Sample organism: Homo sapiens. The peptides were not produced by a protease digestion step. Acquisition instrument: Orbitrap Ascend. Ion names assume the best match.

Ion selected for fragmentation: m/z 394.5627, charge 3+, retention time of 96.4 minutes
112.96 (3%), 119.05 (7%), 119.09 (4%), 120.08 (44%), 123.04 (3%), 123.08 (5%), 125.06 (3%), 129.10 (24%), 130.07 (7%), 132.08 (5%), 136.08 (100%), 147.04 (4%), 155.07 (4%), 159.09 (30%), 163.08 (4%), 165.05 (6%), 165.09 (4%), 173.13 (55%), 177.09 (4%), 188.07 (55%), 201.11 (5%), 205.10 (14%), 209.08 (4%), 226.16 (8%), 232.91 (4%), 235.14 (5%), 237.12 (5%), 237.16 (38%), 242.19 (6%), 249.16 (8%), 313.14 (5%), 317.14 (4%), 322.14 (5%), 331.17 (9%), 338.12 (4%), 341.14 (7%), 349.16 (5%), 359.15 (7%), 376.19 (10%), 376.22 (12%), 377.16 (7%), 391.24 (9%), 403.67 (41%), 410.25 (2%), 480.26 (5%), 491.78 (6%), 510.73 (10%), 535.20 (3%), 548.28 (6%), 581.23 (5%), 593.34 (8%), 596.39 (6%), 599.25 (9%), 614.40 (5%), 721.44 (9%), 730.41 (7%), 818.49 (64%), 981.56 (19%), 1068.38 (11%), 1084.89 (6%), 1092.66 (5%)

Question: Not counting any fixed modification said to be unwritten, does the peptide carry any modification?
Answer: No, nothing to report.

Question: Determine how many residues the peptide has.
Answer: 9 residues long.

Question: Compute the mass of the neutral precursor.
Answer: With 1.00728 as the proton mass, (m/z − 1.00728) × 3 = 1180.666 Da.

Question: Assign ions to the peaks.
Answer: immonium F at 120.08 | immonium Y at 136.08 | immonium W at 159.09 | a2 at 173.13 | y1 at 205.10 | int. PK at 226.16 | int. KL at 242.19 | y3 at 480.26 | y4 at 593.34 | int. PKLKF at 614.40 | y5 at 721.44 | y6 at 818.49 | y7 at 981.56

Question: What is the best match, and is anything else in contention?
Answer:
1) SIYPKLKFW: 99%